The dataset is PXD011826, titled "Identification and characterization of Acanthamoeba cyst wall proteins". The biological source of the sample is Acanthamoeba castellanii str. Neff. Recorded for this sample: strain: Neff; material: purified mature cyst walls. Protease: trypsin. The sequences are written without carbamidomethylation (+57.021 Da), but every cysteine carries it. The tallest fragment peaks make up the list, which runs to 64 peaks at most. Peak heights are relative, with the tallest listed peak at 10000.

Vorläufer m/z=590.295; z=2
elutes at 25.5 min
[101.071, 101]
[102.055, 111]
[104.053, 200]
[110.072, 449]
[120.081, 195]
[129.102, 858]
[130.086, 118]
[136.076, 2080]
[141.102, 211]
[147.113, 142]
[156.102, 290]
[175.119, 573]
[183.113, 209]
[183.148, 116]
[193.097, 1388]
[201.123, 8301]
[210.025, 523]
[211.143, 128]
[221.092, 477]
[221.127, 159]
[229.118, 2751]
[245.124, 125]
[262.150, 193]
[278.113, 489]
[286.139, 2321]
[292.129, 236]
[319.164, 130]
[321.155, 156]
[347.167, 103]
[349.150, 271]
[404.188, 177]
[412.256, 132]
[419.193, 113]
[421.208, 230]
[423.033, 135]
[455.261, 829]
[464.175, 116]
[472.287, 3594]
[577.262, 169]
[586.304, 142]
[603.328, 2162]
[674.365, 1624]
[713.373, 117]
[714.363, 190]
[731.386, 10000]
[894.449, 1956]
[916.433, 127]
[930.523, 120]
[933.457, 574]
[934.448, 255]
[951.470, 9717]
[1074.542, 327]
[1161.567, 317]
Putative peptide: DIGYGAMPLSR (0.99)
PTMs: none | Share of listed intensity explained: 90% | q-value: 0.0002 | Species: Acanthamoeba castellanii | Observed mass: 1178.575 Da
Matched peaks: imm M = 104.05; imm Y = 136.08; y1 = 175.12; internal PL-CO = 183.15; internal GY-CO = 193.10; a2 = 201.12; internal PL = 211.14; internal GY = 221.09; b2 = 229.12; y2-NH3 = 245.12; y2 = 262.15; internal GYG = 278.11; b3 = 286.14; internal YGA = 292.13; internal GYGA = 349.15; y4-NH3 = 455.26; y4 = 472.29; b6 = 577.26; y5-NH3 = 586.30; y5 = 603.33; y6 = 674.37; y7-H2O = 713.37; y7-NH3 = 714.36; y7 = 731.39; y8 = 894.45; y9-H2O = 933.46; y9-NH3 = 934.45; y9 = 951.47